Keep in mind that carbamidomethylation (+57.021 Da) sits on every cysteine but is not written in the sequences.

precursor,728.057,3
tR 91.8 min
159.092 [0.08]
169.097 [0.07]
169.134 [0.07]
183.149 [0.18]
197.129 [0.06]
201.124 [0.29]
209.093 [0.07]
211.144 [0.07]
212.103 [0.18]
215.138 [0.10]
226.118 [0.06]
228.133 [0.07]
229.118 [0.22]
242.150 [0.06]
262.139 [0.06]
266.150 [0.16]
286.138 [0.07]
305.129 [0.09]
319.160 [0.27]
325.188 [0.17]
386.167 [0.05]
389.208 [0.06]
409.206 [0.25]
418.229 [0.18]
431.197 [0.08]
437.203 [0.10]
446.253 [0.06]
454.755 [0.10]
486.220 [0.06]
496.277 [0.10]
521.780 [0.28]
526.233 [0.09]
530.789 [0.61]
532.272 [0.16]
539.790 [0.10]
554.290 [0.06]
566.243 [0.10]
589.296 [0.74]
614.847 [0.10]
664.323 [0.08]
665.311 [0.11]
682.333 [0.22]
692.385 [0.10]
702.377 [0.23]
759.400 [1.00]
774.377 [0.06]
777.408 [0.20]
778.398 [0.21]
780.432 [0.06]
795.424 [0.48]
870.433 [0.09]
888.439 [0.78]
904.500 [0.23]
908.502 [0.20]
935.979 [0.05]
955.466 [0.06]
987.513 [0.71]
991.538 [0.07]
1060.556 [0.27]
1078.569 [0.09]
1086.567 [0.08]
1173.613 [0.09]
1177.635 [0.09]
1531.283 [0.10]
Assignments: 197.129 = internal-LT-H2O | 201.124 = internal-DI-CO | 209.093 = b2-NH3 | 215.138 = internal-LT | 226.118 = b2 | 228.133 = internal-GLG | 229.118 = internal-DI | 262.139 = y2 | 286.138 = internal-VEG | 319.160 = y3 | 386.167 = internal-NVGD | 418.229 = y4 | 437.203 = b4-NH3 | 532.272 = y5 | 566.243 = b5-NH3 | 589.296 = y6 | 664.323 = b6-H2O | 665.311 = b6-NH3 | 682.333 = b6 | 702.377 = y7 | 759.400 = y8 | 777.408 = b7-H2O | 778.398 = b7-NH3 | 795.424 = b7 | 870.433 = y9-H2O | 888.439 = y9 | 908.502 = b8 | 987.513 = y10 | 991.538 = b9-H2O | 1078.569 = b10-H2O | 1086.567 = y11 | 1173.613 = y12 | 1177.635 = b11-H2O
Leading candidate: QPDIEVLLTSVVEGLGNVGDK (0.99)
Modified residues: none; Matched intensity: 65%; Cleavages seen: 15 of 20; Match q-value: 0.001; Protein's organism: Psylliodes chrysocephalus; Order taken from the database: Q1-P2, D3-V6, D20-K21

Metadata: The sample was taken from Psylliodes chrysocephalus. Conditions of this sample: material: whole body, adult females (pool of 4). Peptides were generated by digestion with trypsin. Acquired on Q Exactive with HCD.